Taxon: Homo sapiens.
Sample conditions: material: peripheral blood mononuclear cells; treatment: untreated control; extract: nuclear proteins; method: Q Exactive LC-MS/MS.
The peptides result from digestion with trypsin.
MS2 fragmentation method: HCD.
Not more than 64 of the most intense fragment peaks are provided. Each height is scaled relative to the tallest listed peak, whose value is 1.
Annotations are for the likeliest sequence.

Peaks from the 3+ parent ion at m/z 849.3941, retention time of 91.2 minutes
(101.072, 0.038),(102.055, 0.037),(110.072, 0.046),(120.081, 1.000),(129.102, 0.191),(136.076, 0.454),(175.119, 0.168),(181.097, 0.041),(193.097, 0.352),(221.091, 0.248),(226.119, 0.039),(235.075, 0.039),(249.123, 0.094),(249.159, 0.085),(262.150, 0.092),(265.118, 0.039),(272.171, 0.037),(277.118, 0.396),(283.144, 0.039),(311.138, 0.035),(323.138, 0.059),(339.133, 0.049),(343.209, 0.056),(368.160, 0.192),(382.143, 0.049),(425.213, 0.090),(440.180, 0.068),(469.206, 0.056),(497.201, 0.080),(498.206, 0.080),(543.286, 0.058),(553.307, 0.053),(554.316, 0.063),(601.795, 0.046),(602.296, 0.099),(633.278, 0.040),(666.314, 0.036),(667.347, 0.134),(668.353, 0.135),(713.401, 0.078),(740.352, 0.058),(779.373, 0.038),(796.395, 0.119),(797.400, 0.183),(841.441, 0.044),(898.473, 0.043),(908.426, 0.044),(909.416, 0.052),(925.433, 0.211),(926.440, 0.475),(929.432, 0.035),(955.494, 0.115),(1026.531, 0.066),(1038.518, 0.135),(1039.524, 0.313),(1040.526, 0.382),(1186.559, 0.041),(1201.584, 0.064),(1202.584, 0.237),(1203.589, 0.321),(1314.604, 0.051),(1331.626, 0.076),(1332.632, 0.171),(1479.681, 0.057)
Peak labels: y1 175.119, y2 262.150, y3 425.213, y4 553.307, y5 668.353, y7 926.440, y8 1039.524, y9 1202.584, y9++ 601.795, y10 1331.626, y10++ 666.314, b19++ 1186.559, y6-H2O 779.373, y7-H2O 908.426, y7-NH3 909.416, y10-NH3 1314.604, internal-GYF 368.160, immonium E 102.055, immonium H 110.072, immonium F 120.081, immonium Y 136.076, y8 isotope 1040.526, y9 isotope 1203.589
Call: PREDHGRGYFEYIEEN[Deamidated]KYSR
Probability: 90%
Other possibilities: none
Molecular formula: C112H160N32O37 | Explained intensity: 53% | Bonds covered: 9 of 19 | From protein: Heterogeneous nuclear ribonucleoprotein U (HNRNPU, Q00839) | Protein's organism: Homo sapiens | Observed mass: 2545.160 Da | Residues the ladder does not order: P1-F10